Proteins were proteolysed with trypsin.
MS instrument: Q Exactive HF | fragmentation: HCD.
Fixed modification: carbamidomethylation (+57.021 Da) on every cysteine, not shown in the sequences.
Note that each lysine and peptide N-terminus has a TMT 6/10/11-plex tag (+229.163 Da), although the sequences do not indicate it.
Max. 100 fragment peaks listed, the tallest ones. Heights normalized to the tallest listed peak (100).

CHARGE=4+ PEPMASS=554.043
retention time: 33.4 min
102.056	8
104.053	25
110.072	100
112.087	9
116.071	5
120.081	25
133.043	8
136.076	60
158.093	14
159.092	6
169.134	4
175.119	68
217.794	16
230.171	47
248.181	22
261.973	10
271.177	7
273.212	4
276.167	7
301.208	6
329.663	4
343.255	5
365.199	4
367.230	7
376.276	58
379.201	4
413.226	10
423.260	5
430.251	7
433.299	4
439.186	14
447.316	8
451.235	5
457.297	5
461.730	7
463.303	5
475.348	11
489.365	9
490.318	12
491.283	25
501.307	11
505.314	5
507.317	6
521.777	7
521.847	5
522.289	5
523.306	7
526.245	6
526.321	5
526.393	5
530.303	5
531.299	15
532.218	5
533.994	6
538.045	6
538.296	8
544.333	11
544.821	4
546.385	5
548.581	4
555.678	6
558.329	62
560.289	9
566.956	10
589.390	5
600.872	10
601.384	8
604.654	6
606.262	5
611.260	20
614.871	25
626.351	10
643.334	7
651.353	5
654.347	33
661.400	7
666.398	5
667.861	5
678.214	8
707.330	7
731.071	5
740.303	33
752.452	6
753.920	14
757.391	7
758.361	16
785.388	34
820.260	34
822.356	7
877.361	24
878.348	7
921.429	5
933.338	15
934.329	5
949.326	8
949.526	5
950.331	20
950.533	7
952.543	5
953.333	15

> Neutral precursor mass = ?
2212.143 Da. Working: subtract the proton mass 1.00728 from the m/z, then multiply by 4.

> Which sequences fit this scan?
EKEVGNLYDM[+15.9949]FHTR, near certain

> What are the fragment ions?
102.056 is imm. E | 104.053 is imm. M | 110.072 is imm. H | 112.087 is imm. R-NH3 | 120.081 is imm. F | 136.076 is imm. Y | 158.093 is y1-NH3 | 175.119 is y1 | 230.171 is tag ion | 276.167 is y2 | 413.226 is y3 | 423.260 is b3²⁺ | 501.307 is b5²⁺ | 538.045 is parent-CH4SO⁴⁺ | 538.296 is parent-CH4SO⁴⁺ isotope | 558.329 is b6²⁺ | 560.289 is y4 | 614.871 is b7²⁺ | 643.334 is y5-CH4SO | 707.330 is y5 | 753.920 is b9²⁺ | 758.361 is y6-CH4SO | 822.356 is y6 | 921.429 is y7-CH4SO

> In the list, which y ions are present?
y1, y2, y3, y4, y5 and y6.

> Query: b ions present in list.
b3, b5, b6, b7 and b9.